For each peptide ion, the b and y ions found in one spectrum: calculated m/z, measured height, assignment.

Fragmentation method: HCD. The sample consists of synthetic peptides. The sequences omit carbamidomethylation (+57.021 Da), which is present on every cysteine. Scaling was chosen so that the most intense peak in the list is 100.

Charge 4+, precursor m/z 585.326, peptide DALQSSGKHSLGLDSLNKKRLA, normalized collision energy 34
187.071 100 b2
203.139 2 y2
300.155 34 b3
308.219 6 y5++
359.240 14 y3
365.240 17 y6++
421.782 7 y7++
428.214 4 b4
432.230 1 b13+++
443.273 1 y12+++
462.730 2 b9++
465.298 60 y8++
487.335 27 y4
515.246 2 b5
517.970 15 y14+++
522.812 8 y9++
560.669 3 y15+++
562.788 1 b11++
579.354 4 y10++
579.676 8 y16+++
607.864 30 y11++
608.687 20 y17+++
615.430 11 y5
637.697 93 y18+++
647.841 1 b13++
664.406 14 y12++
680.383 35 y19+++
705.355 2 b14++
707.922 27 y13++
718.078 21 y20+++
729.473 19 y6
741.757 1 y21+++
748.871 1 b15++
776.452 25 y14++
840.499 2 y15++
842.557 3 y7
869.010 3 y16++
912.526 7 y17++
929.589 6 y8
956.042 12 y18++
1044.616 4 y9

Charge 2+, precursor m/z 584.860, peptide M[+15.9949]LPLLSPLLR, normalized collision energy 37
175.119 9 y1
261.127 7 b2
288.203 1 y2
358.180 3 b3
454.800 5 y8++
471.264 2 b4
498.340 12 y4
585.372 24 y5
698.456 37 y6
811.540 15 y7
908.593 100 y8
1021.677 2 y9

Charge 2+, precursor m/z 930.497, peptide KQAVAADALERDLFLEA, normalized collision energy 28
219.098 6 y2
257.161 18 b2
328.198 23 b3
332.182 10 y3
427.266 31 b4
479.250 5 y4
498.303 19 b5
569.341 14 b6
577.320 1 b11++
592.334 2 y5
634.833 12 b12++
684.367 22 b7
691.375 27 b13++
755.405 7 b8
764.910 71 b14++
821.452 94 b15++
863.462 13 y7
866.449 2 y16++
868.489 8 b9
885.973 100 b16++
992.505 10 y8
997.531 5 b10
1105.589 9 y9
1153.632 2 b11
1176.626 24 y10
1268.659 5 b12
1291.653 18 y11
1362.690 17 y12
1381.743 5 b13
1433.727 22 y13
1528.812 1 b14
1532.796 4 y14
1603.833 4 y15

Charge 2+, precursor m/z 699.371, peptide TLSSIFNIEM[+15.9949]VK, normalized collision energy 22
147.113 15 y1
215.139 81 b2
246.181 9 y2
302.171 22 b3
375.197 1 y6++
389.203 12 b4
393.217 15 y3
448.731 1 y7++
502.287 20 b5
505.273 5 y8++
522.259 29 y4
548.789 1 y9++
592.305 37 y10++
635.343 13 y5
648.847 5 y11++
649.356 9 b6
749.386 39 y6
763.398 2 b7
876.483 6 b8
896.455 100 y7
1005.525 2 b9
1009.539 14 y8
1096.571 19 y9
1152.561 2 b10
1183.603 71 y10
1251.629 3 b11